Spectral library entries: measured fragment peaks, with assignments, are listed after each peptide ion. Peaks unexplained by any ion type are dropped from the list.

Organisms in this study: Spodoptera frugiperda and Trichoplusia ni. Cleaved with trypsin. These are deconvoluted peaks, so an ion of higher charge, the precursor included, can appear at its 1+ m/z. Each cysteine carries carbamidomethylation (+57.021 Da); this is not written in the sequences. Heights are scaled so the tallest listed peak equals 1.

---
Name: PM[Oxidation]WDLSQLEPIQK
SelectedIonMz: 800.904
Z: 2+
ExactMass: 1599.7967
mass_to_charge: [485.31, 245.10, 258.14, 275.17, 129.10, 181.10, 546.20, 183.15, 147.11, 257.16, 339.20, 211.14, 215.14, 942.53, 130.09, 482.20, 159.09, 1356.72, 596.34, 614.35, 243.13, 201.12, 1170.64, 659.28, 217.10, 431.17, 449.15, 727.43, 242.15, 227.10, 1055.61, 388.26, 216.10, 229.12, 1052.50, 225.12, 458.23, 329.18]
rel_int: [1.00, 0.80, 0.43, 0.33, 0.32, 0.32, 0.31, 0.26, 0.26, 0.24, 0.24, 0.22, 0.18, 0.17, 0.16, 0.15, 0.14, 0.13, 0.13, 0.12, 0.12, 0.10, 0.10, 0.09, 0.09, 0.09, 0.08, 0.08, 0.08, 0.07, 0.07, 0.07, 0.07, 0.06, 0.06, 0.05, 0.05, 0.05]
ann: ["y4", "b2", "y2-NH3", "y2", "y1-H2O", "b2-CH4SO", "b4", "int. PI-CO", "y1", "y2-H2O", "int. PIQ", "int. PI", "int. LE-CO", "y8", "y1-NH3", "b4-CH4SO", "immonium W", "y11", "y5-H2O", "y5", "int. LE", "int. LS", "y10", "b5", "a2", "b3", "int. M[Oxidation]WD", "y6", "int. QL", "int. EP", "y9", "y3", "int. SQ", "int. DL", "b9-CH4SO", "int. LE-H2O", "int. SQLE", "int. LSQ"]
Match confidence: 0.95